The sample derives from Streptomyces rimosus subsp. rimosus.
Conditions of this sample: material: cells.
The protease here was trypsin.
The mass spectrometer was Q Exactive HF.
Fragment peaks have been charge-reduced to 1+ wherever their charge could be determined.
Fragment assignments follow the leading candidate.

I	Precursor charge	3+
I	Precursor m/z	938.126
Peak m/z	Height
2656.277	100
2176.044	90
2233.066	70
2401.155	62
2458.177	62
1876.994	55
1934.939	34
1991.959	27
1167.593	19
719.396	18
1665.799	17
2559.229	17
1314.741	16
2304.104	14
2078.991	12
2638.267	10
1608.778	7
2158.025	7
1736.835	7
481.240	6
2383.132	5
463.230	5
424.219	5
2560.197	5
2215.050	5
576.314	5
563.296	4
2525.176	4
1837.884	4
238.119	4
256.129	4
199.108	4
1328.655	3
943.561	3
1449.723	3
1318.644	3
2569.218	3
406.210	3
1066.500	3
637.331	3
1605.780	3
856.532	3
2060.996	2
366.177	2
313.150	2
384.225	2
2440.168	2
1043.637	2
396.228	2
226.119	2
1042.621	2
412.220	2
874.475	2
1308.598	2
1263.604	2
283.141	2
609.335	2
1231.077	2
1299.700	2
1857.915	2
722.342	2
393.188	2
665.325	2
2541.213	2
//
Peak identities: 563.30 [y5] | 719.40 [y6] | 1167.59 [y10] | 1608.78 [y15] | 1665.80 [y16] | 1736.84 [y17] | 1837.88 [y18] | 1934.94 [y19] | 1991.96 [y20] | 2078.99 [y21] | 2176.04 [y22] | 2233.07 [y23] | 2304.10 [y24] | 2401.16 [y25] | 2458.18 [y26] | 2559.23 [y27] | 2656.28 [y28] | 1328.66 [y28^2+] | 412.22 [b5] | 637.33 [b8] | 2638.27 [b29] | 2061.00 [y21-H2O] | 2158.03 [y22-H2O] | 2215.05 [y23-H2O] | 2383.13 [y25-H2O] | 2440.17 [y26-H2O] | 2541.21 [y27-H2O] | 384.23 [a5] | 609.34 [a8] | 199.11 [internal PT] | 226.12 [internal GPA] | 238.12 [internal PTG-H2O] | 256.13 [internal PTG] | 283.14 [internal GPAG] | 313.15 [internal AGPS] | 424.22 [internal PTGPA] | 481.24 [internal PTGPAG]
Assignment: GVPTGPAGPSGPTAGPATGDVSFDRPSGFR
Estimated confidence: high, 99%
Monoisotopic mass: 2811.3576 Da; Backbone bonds with an ion: 18 of 29; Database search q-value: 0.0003; Source protein: Peptidoglycan binding domain-containing protein (SRIMR7_13900, A0ABY3YZU9); Precursor neutral mass: 2811.356 Da